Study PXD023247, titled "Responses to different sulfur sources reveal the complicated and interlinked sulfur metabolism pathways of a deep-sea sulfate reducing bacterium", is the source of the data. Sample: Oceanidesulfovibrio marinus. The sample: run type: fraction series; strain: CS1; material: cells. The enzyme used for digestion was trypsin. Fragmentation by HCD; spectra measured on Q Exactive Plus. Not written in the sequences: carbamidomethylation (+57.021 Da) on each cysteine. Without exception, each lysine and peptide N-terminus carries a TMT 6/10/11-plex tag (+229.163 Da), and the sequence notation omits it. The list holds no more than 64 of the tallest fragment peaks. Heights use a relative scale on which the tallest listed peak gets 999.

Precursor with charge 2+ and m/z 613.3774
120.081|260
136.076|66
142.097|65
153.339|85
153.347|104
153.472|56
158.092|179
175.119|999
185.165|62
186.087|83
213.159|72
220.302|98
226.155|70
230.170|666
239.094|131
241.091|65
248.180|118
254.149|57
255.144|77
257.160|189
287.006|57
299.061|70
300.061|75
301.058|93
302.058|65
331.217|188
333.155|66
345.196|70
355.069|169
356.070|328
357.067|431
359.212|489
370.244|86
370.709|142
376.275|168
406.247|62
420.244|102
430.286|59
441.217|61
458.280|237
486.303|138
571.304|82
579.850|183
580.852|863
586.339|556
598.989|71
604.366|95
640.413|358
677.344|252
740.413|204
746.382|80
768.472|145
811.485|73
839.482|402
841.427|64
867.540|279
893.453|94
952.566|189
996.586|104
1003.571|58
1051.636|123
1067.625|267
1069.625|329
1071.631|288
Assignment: EVQPGVIVR, high, 99%
Modifications: only the fixed ones; Elemental formula: C52[13C]4H97N14[15N]O15; Share of listed intensity explained: 48%; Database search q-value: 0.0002; Neutral mass: 1224.740 Da
Ions assigned: {"175.119": "y(1)", "640.413": "y(6)", "768.472": "y(7)", "867.540": "y(8)", "359.212": "b(1)", "458.280": "b(2)", "586.339": "b(3)", "740.413": "b(5)", "839.482": "b(6)", "952.566": "b(7)", "1051.636": "b(8)", "158.092": "y(1)-NH3", "257.160": "y(2)-NH3", "370.244": "y(3)-NH3", "331.217": "a(1)", "430.286": "a(2)", "811.485": "a(6)", "604.366": "p-H2O^2", "185.165": "internal-VI-CO", "213.159": "internal-VI", "254.149": "internal-PGV", "230.170": "intact tag"}